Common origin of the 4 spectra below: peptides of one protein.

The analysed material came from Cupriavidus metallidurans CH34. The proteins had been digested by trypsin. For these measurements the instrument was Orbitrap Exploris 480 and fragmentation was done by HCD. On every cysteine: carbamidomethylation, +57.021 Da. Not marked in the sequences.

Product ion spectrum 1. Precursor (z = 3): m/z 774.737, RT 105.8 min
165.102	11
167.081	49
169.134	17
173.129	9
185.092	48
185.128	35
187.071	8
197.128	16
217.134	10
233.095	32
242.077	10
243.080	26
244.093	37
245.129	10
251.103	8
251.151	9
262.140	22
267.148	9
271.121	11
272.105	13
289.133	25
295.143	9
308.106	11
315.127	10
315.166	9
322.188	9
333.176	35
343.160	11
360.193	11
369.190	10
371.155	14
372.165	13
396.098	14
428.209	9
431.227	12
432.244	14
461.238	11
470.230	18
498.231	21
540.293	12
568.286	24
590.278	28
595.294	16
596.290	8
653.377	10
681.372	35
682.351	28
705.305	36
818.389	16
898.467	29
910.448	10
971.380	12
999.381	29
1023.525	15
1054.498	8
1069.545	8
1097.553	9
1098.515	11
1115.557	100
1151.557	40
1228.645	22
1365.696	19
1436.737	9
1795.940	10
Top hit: ALGGEVPVYAHLPTVLN[+0.9840]EQGEK 99%
Peak assignments: 185.128 = b2+; 244.093 = int GGE; 315.127 = int EQG; 315.166 = y3-H2O+; 322.188 = int AHL; 333.176 = y3+; 343.160 = int GGEV; 360.193 = int PVY; 372.165 = int YAH; 428.209 = b5+; 431.227 = int PVYA; 461.238 = y4+; 568.286 = int PVYAH; 590.278 = y5+; 681.372 = int PVYAHL; 705.305 = y6+; 818.389 = y7+; 898.467 = y16++; 1069.545 = y20++; 1097.553 = y10-H2O+; 1098.515 = y10-NH3+; 1115.557 = y10+; 1228.645 = y11+; 1365.696 = y12+; 1436.737 = y13+; 1795.940 = y16+

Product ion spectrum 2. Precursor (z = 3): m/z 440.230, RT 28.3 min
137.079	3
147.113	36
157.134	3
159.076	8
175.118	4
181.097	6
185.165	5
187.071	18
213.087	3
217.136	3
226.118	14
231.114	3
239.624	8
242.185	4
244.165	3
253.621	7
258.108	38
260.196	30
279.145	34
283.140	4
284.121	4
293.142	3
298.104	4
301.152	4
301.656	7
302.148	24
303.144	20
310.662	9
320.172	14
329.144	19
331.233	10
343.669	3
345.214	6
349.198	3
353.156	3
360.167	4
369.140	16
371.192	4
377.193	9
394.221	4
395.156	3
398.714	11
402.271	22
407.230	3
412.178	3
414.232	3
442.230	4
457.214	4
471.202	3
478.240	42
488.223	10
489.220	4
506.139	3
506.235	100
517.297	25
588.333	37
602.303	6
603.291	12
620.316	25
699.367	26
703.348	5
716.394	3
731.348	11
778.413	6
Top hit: YRGEPQADAALK 99%
Peak assignments: 147.113 = y1+; 159.076 = int GE-CO; 187.071 = int GE; 226.118 = int PQ; 242.185 = y2-H2O+; 253.621 = b4++; 258.108 = int ADA; 260.196 = y2+; 284.121 = int GEP; 293.142 = b5-H2O++; 302.148 = b5++; 303.144 = b2-NH3+; 320.172 = b2+; 329.144 = int ADAA; 331.233 = y3+; 349.198 = a3+; 360.167 = b3-NH3+; 371.192 = int DAAL; 377.193 = b3+; 398.714 = y8-NH3++; 402.271 = y4+; 407.230 = y8++; 478.240 = a4+; 488.223 = b4-H2O+; 506.235 = b4+; 517.297 = y5+; 588.333 = y6+; 603.291 = b5+; 699.367 = y7-NH3+; 703.348 = a6+; 716.394 = y7+; 731.348 = b6+

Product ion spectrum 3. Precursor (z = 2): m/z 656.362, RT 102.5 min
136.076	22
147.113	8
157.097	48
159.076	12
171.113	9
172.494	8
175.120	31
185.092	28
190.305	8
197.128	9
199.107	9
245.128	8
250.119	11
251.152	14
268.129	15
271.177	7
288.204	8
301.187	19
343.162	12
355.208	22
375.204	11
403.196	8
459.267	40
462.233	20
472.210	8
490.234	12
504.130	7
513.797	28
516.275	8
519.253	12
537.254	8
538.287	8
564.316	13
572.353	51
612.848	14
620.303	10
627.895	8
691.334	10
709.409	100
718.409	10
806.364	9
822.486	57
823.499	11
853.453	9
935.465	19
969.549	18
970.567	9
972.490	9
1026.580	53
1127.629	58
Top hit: SPTGFIHLGNIR 99%
Peak assignments: 157.097 = a2+; 159.076 = int TG; 171.113 = int LG; 175.120 = y1+; 185.092 = b2+; 199.107 = int PT; 251.152 = int IH; 268.129 = b3-H2O+; 271.177 = y2-NH3+; 288.204 = y2+; 343.162 = b4+; 355.208 = y6++; 403.196 = int PTGF; 459.267 = y4+; 462.233 = a5+; 472.210 = b5-H2O+; 490.234 = b5+; 513.797 = y9++; 564.316 = y10++; 572.353 = y5+; 612.848 = y11++; 709.409 = y6+; 822.486 = y7+; 853.453 = b8+; 969.549 = y8+; 1026.580 = y9+; 1127.629 = y10+

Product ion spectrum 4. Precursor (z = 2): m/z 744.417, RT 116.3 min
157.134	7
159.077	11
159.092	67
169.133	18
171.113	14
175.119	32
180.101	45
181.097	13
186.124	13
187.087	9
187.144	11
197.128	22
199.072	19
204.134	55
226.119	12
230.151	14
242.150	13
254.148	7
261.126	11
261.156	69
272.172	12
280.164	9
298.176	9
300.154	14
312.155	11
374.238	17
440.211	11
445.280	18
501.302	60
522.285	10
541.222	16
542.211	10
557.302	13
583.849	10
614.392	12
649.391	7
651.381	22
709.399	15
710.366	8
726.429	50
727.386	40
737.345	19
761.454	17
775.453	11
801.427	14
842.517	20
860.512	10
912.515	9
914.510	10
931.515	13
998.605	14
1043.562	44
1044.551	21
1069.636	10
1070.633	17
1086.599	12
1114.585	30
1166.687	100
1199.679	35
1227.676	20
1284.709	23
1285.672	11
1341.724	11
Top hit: ADLTRPFIEALGGK 99%
Peak assignments: 159.077 = a2+; 186.124 = y2-H2O+; 204.134 = y2+; 242.150 = int ALG; 261.156 = y3+; 300.154 = b3+; 374.238 = y4+; 445.280 = y5+; 522.285 = b9++; 557.302 = b5+; 651.381 = y12++; 801.427 = b7+; 914.510 = b8+; 931.515 = y9+; 1043.562 = b9+; 1069.636 = y10-H2O+; 1086.599 = a10+; 1114.585 = b10+; 1199.679 = a11+; 1227.676 = b11+; 1284.709 = b12+; 1341.724 = b13+

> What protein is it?
Glutamate--tRNA ligase (gltX, Q1LLF7).

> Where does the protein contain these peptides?
SPTGFIHLGNIR (12-23), ALGGEVPVYAHLPTVLNEQGEK (222-243), ADLTRPFIEALGGK (326-339), YRGEPQADAALK (370-381).

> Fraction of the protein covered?
Sequence coverage: 60/465 residues, 13%.